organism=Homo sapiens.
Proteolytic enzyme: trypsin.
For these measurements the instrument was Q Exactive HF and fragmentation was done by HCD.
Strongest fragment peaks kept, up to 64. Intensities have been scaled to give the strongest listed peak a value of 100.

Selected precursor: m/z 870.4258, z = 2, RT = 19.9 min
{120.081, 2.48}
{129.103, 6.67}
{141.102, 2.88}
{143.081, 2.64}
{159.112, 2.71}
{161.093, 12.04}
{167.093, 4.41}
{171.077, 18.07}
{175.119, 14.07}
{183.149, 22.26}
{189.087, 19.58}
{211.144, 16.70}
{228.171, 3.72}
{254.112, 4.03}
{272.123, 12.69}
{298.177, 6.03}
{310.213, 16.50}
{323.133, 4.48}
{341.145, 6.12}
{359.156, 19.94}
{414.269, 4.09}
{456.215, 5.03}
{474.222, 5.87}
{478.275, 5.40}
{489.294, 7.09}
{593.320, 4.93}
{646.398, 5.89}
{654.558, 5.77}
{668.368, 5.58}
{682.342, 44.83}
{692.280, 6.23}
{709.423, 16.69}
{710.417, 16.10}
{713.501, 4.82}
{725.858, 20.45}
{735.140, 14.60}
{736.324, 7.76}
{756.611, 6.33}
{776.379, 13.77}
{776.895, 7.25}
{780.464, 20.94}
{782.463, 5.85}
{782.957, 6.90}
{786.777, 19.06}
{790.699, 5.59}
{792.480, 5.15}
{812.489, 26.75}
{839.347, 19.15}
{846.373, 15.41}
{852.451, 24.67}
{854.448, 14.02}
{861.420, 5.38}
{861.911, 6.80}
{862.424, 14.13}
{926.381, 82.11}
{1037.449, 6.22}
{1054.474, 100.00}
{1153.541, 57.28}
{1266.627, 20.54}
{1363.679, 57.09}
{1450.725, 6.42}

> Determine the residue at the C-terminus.
Cysteine, C.

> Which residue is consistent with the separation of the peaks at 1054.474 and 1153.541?
The interval measures 99.067 and matches valine (V), residue mass 99.068.

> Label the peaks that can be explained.
y5 = 692.280, y6 +F = 839.347, y7 +S = 926.381, y8 +K = 1054.474, y9 +V = 1153.541, y10 +I = 1266.627, y11 +P = 1363.679, y11++ = 682.342, y12 +S = 1450.725, y12++ = 725.858, y13++ +T = 776.379, b2 +TS = 189.087, b5 +TSP = 474.222, y8-NH3 = 1037.449, b2-H2O = 171.077, b3-H2O = 272.123, b4-H2O = 359.156, b5-H2O = 456.215, b7-H2O = 668.368, a2 = 161.093, precursor-H2O++ = 861.420, precursor-NH3++ = 861.911, PI-CO internal = 183.149, PI internal = 211.144, VK internal = 228.171, SPI internal = 298.177, PIV internal = 310.213, F immonium = 120.081

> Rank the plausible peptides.
- TSTSPIVKSFNRNEC[Carbamidomethyl] (confidence 0.99)

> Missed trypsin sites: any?
It contains 2, located after K8 and R12.

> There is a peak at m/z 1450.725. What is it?
m/z: 1450.725 | Ion: y12 | Description: the last 12 residues (SPIVKSFNRNEC), charge 1+